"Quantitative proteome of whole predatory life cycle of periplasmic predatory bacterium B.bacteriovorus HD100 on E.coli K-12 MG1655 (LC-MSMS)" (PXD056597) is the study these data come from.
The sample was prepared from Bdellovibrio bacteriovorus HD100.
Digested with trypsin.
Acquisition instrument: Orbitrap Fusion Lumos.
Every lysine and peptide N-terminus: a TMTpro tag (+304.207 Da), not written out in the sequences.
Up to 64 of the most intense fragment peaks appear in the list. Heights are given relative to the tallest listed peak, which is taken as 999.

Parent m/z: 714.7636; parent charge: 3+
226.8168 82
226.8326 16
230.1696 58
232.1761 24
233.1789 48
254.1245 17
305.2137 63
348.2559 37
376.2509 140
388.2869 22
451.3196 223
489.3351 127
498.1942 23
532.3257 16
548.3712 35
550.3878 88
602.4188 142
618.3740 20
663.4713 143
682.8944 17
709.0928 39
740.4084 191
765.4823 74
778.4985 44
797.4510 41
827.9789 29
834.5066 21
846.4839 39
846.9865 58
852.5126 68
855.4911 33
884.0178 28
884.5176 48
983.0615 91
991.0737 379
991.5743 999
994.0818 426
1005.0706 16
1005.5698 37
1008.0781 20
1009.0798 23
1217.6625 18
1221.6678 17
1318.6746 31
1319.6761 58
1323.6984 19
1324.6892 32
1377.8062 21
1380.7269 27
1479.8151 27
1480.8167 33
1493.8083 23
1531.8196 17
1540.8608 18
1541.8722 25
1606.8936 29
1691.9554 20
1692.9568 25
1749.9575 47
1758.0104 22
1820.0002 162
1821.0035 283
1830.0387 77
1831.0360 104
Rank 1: ALLYSINREDLVK, almost certain
PTMs: only the fixed ones
Theoretical neutral mass: 2141.2705 Da
Mass error: -0.7 ppm
Cleavages seen: 11 of 12
Source protein: ABC transporter, substrate binding protein (appA, Q6ML31)
Location: 323-335
Protein's organism: Bdellovibrio bacteriovorus
Measured neutral mass: 2141.269 Da
Order not shown by the fragments: I6-N7
Interpreted peaks: 451.3196 = y1 | 550.3878 = y2 | 663.4713 = y3 | 778.4985 = y4 | 532.3257 = y6²⁺ | 1377.8062 = y9 | 1540.8608 = y10 | 884.0178 = y12²⁺ | 376.2509 = b1 | 489.3351 = b2 | 602.4188 = b3 | 765.4823 = b4 | 852.5126 = b5 | 618.3740 = b8²⁺ | 682.8944 = b9²⁺ | 1479.8151 = b10 | 740.4084 = b10²⁺ | 1691.9554 = b12 | 846.4839 = b12²⁺ | 834.5066 = b5-H2O | 348.2559 = a1 | 709.0928 = precursor-NH3³⁺ | 305.2137 = intact tag | 846.9865 = b12²⁺+i | 884.5176 = y12²⁺+i | 1480.8167 = b10+i | 1541.8722 = y10+i | 1692.9568 = b12+i